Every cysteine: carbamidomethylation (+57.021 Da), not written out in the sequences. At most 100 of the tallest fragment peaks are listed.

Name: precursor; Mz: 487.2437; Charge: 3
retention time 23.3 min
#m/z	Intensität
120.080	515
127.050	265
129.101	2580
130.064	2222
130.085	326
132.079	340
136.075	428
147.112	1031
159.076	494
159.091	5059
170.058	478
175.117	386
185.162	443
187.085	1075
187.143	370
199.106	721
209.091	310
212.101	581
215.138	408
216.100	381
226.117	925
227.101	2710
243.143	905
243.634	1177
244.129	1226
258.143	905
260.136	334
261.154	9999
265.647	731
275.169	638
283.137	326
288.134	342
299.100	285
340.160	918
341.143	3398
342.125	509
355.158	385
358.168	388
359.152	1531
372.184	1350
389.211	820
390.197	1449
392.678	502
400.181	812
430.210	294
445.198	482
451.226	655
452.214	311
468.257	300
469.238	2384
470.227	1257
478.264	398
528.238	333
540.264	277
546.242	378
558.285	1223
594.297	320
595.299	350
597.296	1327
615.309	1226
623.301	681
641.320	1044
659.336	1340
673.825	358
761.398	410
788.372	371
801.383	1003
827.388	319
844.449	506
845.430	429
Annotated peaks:
| m/z | ion |
|---|---|
| 147.112 | y1 +K |
| 275.169 | y2 +Q |
| 389.211 | y3 +N |
| 243.634 | y4²⁺ +P |
| 615.309 | y5 +E |
| 801.383 | y6 +W |
| 358.168 | b4 |
| 445.198 | b5 +S |
| 558.285 | b6 +L |
| 659.336 | b7 +T |
| 845.430 | b8 +W |
| 129.101 | y1-H2O |
| 130.085 | y1-NH3 |
| 258.143 | y2-NH3 |
| 372.184 | y3-NH3 |
| 468.257 | y4-H2O |
| 469.238 | y4-NH3 |
| 597.296 | y5-H2O |
| 392.678 | y6-NH3²⁺ |
| 283.137 | b3-H2O |
| 340.160 | b4-H2O |
| 341.143 | b4-NH3 |
| 540.264 | b6-H2O |
| 641.320 | b7-H2O |
| 827.388 | b8-H2O |
| 159.091 | W immonium |
Ranked matches:
1) GDKGSLTWEPNQK - 0.99
Monoisotopic mass: 1458.7103 Da
Cleavages seen: 9 of 12
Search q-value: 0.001
From protein: RNA-binding protein RO60 (rop-1, Q27274)
Position in protein: 440-452
Protein's organism: Caenorhabditis elegans
Neutral mass: 1458.709 Da

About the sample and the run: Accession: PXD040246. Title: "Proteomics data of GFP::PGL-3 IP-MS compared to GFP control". The analysed material came from Caenorhabditis elegans. Recorded for this sample: material: embryos; treatment: heat stress (26 °C); extract: GFP-Trap immunoprecipitation. The sample was digested using trypsin. MS instrument: Orbitrap Exploris 480 | fragmentation: HCD.